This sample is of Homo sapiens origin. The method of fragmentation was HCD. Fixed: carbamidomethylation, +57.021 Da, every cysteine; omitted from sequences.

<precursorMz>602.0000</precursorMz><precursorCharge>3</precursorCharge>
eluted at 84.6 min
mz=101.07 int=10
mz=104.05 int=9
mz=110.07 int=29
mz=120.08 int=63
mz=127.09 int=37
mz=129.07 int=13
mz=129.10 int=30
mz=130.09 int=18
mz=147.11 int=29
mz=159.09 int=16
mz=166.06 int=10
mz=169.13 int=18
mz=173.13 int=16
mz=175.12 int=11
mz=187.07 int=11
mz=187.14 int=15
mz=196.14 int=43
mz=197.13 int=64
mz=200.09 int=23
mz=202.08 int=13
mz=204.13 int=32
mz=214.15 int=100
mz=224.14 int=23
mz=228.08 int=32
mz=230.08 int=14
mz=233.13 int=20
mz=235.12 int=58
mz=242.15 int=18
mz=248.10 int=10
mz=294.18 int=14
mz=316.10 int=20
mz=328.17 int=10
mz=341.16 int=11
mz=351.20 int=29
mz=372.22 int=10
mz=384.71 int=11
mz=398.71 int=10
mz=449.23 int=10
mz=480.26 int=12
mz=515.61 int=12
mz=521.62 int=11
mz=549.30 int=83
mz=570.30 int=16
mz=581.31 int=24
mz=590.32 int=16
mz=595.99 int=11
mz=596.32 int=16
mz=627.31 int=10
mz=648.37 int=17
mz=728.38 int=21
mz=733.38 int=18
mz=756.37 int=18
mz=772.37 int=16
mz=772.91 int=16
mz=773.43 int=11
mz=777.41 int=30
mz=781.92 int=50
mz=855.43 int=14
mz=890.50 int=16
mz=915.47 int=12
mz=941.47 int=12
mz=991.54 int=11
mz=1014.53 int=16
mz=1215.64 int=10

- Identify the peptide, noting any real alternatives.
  {"QLPHISHTIEVPTFGK": "fairly high, 90%"}

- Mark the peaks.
  101.07 = a1 | 110.07 = immonium H | 120.08 = immonium F | 129.10 = y1-18 | 130.09 = y1-17 | 147.11 = y1 | 169.13 = int(VP-28) | 197.13 = int(VP) | 204.13 = y2 | 214.15 = a2 | 224.14 = b2-18 | 235.12 = int(PH) | 242.15 = b2 | 351.20 = y3 | 398.71 = b7-17(2+) | 449.23 = b8-17(2+) | 521.62 = y14(3+) | 549.30 = y5 | 570.30 = b10-17(2+) | 595.99 = precursor-18(3+) | 596.32 = precursor-17(3+) | 648.37 = y6 | 772.91 = y14-18(2+) | 777.41 = y7 | 781.92 = y14(2+) | 890.50 = y8 | 991.54 = y9 | 1215.64 = y11